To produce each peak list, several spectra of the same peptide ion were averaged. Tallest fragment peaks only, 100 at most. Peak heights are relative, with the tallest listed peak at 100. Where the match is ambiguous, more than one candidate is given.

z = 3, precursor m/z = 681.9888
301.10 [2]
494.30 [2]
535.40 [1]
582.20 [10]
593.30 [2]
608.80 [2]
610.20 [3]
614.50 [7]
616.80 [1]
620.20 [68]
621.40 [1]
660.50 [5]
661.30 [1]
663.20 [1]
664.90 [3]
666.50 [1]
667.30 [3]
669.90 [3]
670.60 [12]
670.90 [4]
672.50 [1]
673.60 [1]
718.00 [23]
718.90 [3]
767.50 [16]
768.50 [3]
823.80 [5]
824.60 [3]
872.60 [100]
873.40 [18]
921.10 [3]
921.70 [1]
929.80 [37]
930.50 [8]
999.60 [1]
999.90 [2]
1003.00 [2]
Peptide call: GENPLVDSYSAFFDNGRR
Match probability: 0.90
Modified residues: none | Monoisotopic mass: 2042.9446 Da | Cleavages seen: 6 of 17 | Organism: Escherichia coli | Order taken from the database: G1-E2, S8-R18
Fragment annotation: b3 = 301.10, b5-17 = 494.30, y15^3+ or a6 = 582.20, b6-17 = 593.30, b6 = 610.20, y16^3+ = 620.20, y11^2+ = 660.50, y12^2+ = 718.00, y13^2+ = 767.50, y14^2+ = 823.80, y15^2+ = 872.60, y16^2+ = 929.80

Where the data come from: In terms of species, the sample is from Escherichia coli. The experiment used CID for fragmentation. Fragment m/z values are accurate only to about 0.5.